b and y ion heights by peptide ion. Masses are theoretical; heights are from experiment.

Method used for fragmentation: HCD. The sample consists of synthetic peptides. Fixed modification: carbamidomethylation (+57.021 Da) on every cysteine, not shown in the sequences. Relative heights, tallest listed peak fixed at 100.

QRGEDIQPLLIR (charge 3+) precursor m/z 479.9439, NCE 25
[
  [175.119, 3%] "y1"
  [288.203, 3%] "y2"
  [293.633, 9%] "b5^2"
  [306.216, 23%] "y5^2"
  [350.175, 9%] "b6^2"
  [370.245, 1%] "y6^2"
  [401.287, 7%] "y3"
  [414.204, 9%] "b7^2"
  [462.730, 2%] "b8^2"
  [514.371, 5%] "y4"
  [519.272, 1%] "b9^2"
  [586.258, 38%] "b5"
  [611.424, 100%] "y5"
  [699.342, 31%] "b6"
  [739.482, 5%] "y6"
  [827.401, 12%] "b7"
]

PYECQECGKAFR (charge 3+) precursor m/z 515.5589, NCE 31
[
  [175.119, 21%] "y1"
  [261.123, 29%] "b2"
  [261.163, 3%] "y4^2"
  [289.674, 3%] "y5^2"
  [322.187, 11%] "y2"
  [369.689, 14%] "y6^2"
  [390.166, 17%] "b3"
  [393.224, 29%] "y3"
  [434.211, 5%] "y7^2"
  [498.240, 7%] "y8^2"
  [521.319, 5%] "y4"
  [550.197, 7%] "b4"
  [578.255, 47%] "y9^2"
  [578.341, 32%] "y5"
  [642.777, 63%] "y10^2"
  [678.255, 5%] "b5"
  [724.308, 100%] "y11^2"
  [738.372, 34%] "y6"
  [807.298, 5%] "b6"
  [867.414, 29%] "y7"
  [995.473, 15%] "y8"
  [1155.503, 9%] "y9"
]

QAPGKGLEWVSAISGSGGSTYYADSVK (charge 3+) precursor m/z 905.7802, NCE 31
[
  [147.113, 10%] "y1"
  [200.103, 34%] "b2"
  [246.181, 2%] "y2"
  [333.213, 13%] "y3"
  [448.240, 12%] "y4"
  [519.277, 27%] "y5"
  [533.788, 3%] "b10^2"
  [577.304, 15%] "b11^2"
  [612.822, 10%] "b12^2"
  [682.341, 40%] "y6"
  [845.404, 29%] "y7"
  [946.452, 24%] "y8"
  [967.500, 6%] "b9"
  [1033.484, 16%] "y9"
  [1066.568, 5%] "b10"
  [1090.505, 33%] "y10"
  [1147.527, 46%] "y11"
  [1224.637, 11%] "b12"
  [1234.559, 21%] "y12"
  [1235.580, 13%] "b25^2"
  [1258.619, 3%] "y25^2"
  [1291.580, 63%] "y13"
  [1378.612, 100%] "y14"
  [1491.696, 13%] "y15"
]

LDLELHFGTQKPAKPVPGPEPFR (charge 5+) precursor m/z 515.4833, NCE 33
[
  [175.119, 20%] "y1"
  [210.124, 11%] "y3^2"
  [229.118, 48%] "b2"
  [322.187, 6%] "y2"
  [323.171, 38%] "y5^2"
  [342.202, 3%] "b3"
  [351.682, 3%] "y6^2"
  [361.198, 2%] "b6^2"
  [400.208, 70%] "y7^2"
  [419.240, 100%] "y3"
  [431.243, 7%] "y12^3"
  [471.245, 7%] "b4"
  [516.628, 3%] "y14^3"
  [548.283, 16%] "y4"
  [550.310, 2%] "y15^3"
  [559.310, 3%] "b15^3"
  [562.317, 7%] "y10^2"
  [597.835, 2%] "y11^2"
  [618.340, 4%] "y17^3"
  [643.691, 2%] "b18^3"
  [645.336, 30%] "y5"
  [646.362, 31%] "y12^2"
  [664.027, 6%] "y18^3"
  [701.721, 5%] "y19^3"
  [702.357, 36%] "y6"
  [710.409, 4%] "y13^2"
  [721.388, 3%] "b6"
  [744.736, 5%] "y20^3"
  [774.438, 7%] "y14^2"
  [799.410, 39%] "y7"
  [800.430, 15%] "b22^3"
  [868.456, 2%] "b7"
  [898.478, 3%] "y8"
  [927.007, 3%] "y17^2"
  [995.531, 13%] "y9"
  [995.536, 13%] "y18^2"
]

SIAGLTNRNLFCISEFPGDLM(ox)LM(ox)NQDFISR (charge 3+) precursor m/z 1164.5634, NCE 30
[
  [175.119, 13%] "y1"
  [201.123, 10%] "b2"
  [262.151, 29%] "y2"
  [329.182, 6%] "b4"
  [375.235, 10%] "y3"
  [383.198, 6%] "y6^2"
  [522.303, 21%] "y4"
  [637.330, 11%] "y5"
  [674.346, 19%] "b12^2"
  [730.888, 7%] "b13^2"
  [765.389, 21%] "y6"
  [774.404, 9%] "b14^2"
  [813.458, 6%] "b8"
  [834.890, 100%] "y14^2"
  [838.925, 6%] "b15^2"
  [879.432, 20%] "y7"
  [908.424, 25%] "y15^2"
  [912.459, 6%] "b16^2"
  [1026.467, 10%] "y8"
  [1040.585, 19%] "b10"
  [1139.551, 16%] "y9"
  [1187.653, 32%] "b11"
  [1286.587, 10%] "y10"
  [1347.684, 14%] "b12"
  [1399.671, 10%] "y11"
  [1460.768, 16%] "b13"
  [1668.772, 29%] "y14"
  [1676.842, 20%] "b15"
  [1823.911, 19%] "b16"
]

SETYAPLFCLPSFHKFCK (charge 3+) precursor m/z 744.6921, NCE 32
[
  [147.113, 25%] "y1"
  [217.082, 70%] "b2"
  [307.143, 19%] "y2"
  [318.130, 33%] "b3"
  [454.212, 24%] "y3"
  [525.763, 11%] "y8^2"
  [552.230, 5%] "b5"
  [582.305, 28%] "y9^2"
  [582.307, 28%] "y4"
  [662.320, 10%] "y10^2"
  [719.366, 17%] "y5"
  [735.855, 38%] "y11^2"
  [792.397, 10%] "y12^2"
  [840.923, 72%] "y13^2"
  [866.434, 8%] "y6"
  [876.442, 22%] "y14^2"
  [953.466, 8%] "y7"
  [963.466, 4%] "b16^2"
  [1008.497, 4%] "y16^2"
  [1050.519, 100%] "y8"
  [1163.603, 18%] "y9"
  [1323.634, 17%] "y10"
  [1470.702, 14%] "y11"
  [1583.786, 4%] "y12"
]

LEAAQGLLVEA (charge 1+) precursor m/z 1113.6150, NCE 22
[
  [243.134, 1%] "b2"
  [314.171, 1%] "b3"
  [318.166, 1%] "y3"
  [385.208, 2%] "b4"
  [431.250, 1%] "y4"
  [513.267, 9%] "b5"
  [544.334, 1%] "y5"
  [570.288, 8%] "b6"
  [601.356, 6%] "y6"
  [683.372, 43%] "b7"
  [729.414, 10%] "y7"
  [796.456, 64%] "b8"
  [800.451, 6%] "y8"
  [871.488, 4%] "y9"
  [895.525, 100%] "b9"
  [1024.567, 50%] "b10"
]

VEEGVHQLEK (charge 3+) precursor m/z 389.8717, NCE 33
[
  [147.113, 100%] "y1"
  [229.118, 30%] "b2"
  [276.155, 22%] "y2"
  [327.682, 52%] "y5^2"
  [389.239, 18%] "y3"
  [405.727, 28%] "y7^2"
  [470.248, 14%] "y8^2"
  [517.298, 31%] "y4"
  [654.357, 83%] "y5"
  [753.425, 12%] "y6"
  [810.447, 45%] "y7"
]